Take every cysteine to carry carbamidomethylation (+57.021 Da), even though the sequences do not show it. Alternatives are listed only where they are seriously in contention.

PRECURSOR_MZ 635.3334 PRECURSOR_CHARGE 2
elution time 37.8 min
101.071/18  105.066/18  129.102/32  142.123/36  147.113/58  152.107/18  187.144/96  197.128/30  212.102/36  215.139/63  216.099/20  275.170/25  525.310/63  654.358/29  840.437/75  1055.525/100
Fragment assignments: 147.113 -> y1 +K, 275.170 -> y2 +Q, 525.310 -> y4 +HI, 654.358 -> y5 +E, 840.437 -> y6 +W, 1055.525 -> y8 +SQ, 215.139 -> b2 +LT, 129.102 -> y1-H2O, 197.128 -> b2-H2O, 187.144 -> a2, 216.099 -> internal-SQ, 101.071 -> imm(Q)
Peptide: LTSQWEHIQK - 99%
Mods: none
Chemical formula: C57H88N16O17
Calculated monoisotopic mass: 1268.6513 Da
Intensity explained: 85%
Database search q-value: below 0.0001
Precursor neutral mass: 1268.652 Da

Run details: The sample was sourced from Microbacterium sp. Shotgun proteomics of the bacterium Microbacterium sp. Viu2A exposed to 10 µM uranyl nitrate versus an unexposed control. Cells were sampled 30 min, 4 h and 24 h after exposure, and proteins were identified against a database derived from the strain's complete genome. Sample conditions: strain: Viu2A. The proteins were cleaved with trypsin. The spectra were recorded on Q Exactive HF.